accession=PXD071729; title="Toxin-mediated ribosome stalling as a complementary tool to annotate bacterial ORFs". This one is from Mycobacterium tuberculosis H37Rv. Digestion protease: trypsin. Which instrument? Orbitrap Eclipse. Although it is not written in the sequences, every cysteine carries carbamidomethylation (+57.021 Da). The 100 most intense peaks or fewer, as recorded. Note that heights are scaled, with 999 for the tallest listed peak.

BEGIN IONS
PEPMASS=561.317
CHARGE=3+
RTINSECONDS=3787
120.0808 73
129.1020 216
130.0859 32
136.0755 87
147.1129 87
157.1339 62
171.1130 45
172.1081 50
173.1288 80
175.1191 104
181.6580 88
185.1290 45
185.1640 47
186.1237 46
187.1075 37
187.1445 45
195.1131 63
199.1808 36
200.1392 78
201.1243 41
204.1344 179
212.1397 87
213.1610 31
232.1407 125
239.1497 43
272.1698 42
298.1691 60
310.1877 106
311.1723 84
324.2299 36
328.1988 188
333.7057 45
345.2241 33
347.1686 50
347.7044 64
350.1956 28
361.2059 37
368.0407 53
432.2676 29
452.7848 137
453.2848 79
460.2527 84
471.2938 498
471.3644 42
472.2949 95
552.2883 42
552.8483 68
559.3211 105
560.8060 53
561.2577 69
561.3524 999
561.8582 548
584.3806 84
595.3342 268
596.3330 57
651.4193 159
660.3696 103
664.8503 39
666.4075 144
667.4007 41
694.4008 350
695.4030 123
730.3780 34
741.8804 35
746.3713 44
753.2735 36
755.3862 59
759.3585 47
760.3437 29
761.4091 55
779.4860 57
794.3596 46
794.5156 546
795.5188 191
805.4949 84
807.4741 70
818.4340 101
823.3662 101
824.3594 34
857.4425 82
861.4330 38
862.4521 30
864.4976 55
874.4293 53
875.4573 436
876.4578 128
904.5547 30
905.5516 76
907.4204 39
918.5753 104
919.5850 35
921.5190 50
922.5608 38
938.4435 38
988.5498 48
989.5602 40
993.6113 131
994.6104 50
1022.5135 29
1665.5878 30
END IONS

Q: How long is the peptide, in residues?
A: 17 residues in total.

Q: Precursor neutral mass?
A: Mass (neutral) 1680.929 Da, computed as (m/z − 1.00728) × 3.

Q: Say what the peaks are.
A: 175.12 y1, 232.14 y2, 347.17 y3, 460.25 y4, 559.32 y5, 660.37 y6, 761.41 y7, 818.43 y8, 875.46 y9, 988.55 y10, 595.33 b6, 298.17 b6++, 694.40 b7, 347.70 b7++, 807.47 b8, 864.50 b9, 921.52 b10, 857.44 y9-H2O, 239.15 b2-NH3, 120.08 b2-NH3++, 666.41 a7, 779.49 a8, 596.33 b6 isotope, 695.40 b7 isotope, 876.46 y9 isotope, 989.56 y10 isotope

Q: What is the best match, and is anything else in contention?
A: VRPGGQVIGGTTVLDGR, probability 0.99
Looks chimeric with: KAQPLLPGIGK [z=2] - 147.11 y1, 200.14 b2, 204.13 y2, 328.20 b3, 471.29 y5, 584.38 y6, 651.42 b6, 794.52 y8, 805.49 b8, 918.58 b9, 993.61 y10